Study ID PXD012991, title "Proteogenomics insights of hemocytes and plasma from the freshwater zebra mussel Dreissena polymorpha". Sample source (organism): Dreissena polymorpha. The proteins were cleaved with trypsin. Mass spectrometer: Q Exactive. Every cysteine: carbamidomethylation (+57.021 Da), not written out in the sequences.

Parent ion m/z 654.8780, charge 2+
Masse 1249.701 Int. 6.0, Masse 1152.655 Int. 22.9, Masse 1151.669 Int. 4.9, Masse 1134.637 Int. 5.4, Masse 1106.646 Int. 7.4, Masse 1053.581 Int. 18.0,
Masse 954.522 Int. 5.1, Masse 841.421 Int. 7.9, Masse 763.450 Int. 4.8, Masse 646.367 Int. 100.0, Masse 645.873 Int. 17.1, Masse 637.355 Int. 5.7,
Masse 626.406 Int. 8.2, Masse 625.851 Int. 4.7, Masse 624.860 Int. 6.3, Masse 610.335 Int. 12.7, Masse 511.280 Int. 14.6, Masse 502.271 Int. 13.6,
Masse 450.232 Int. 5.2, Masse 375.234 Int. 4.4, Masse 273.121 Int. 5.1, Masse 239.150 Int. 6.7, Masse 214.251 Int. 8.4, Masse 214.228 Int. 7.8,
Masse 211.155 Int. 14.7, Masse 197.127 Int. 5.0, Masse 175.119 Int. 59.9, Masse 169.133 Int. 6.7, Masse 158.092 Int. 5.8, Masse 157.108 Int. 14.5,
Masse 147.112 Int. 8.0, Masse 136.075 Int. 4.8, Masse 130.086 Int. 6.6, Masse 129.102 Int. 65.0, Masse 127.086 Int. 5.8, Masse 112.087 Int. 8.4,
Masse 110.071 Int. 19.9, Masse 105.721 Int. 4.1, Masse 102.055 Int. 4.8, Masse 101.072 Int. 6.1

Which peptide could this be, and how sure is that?
RVVISAHGNSLR
ID confidence: firm, 99%

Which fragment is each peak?
110.071,immonium H
112.087,immonium R-NH3
157.108,y1-H2O
158.092,y1-NH3
175.119,y1
239.150,b2-NH3
375.234,y3
502.271,b10-H2O++
511.280,b10++
626.406,b6
645.873,precursor-H2O++
646.367,precursor-NH3++
763.450,b7
841.421,y8
954.522,y9
1053.581,y10
1106.646,a11
1134.637,b11
1152.655,y11

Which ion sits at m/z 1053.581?
m/z 1053.581 is identified as y10, representing the last 10 residues (VISAHGNSLR), charge 1+.

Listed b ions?
b6, b7, b10 and b11.

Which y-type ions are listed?
y1, y3, y8, y9, y10 and y11.

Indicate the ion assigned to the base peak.
The peak at m/z 646.367 is assigned to precursor-NH3++, which represents the whole peptide after loss of ammonia.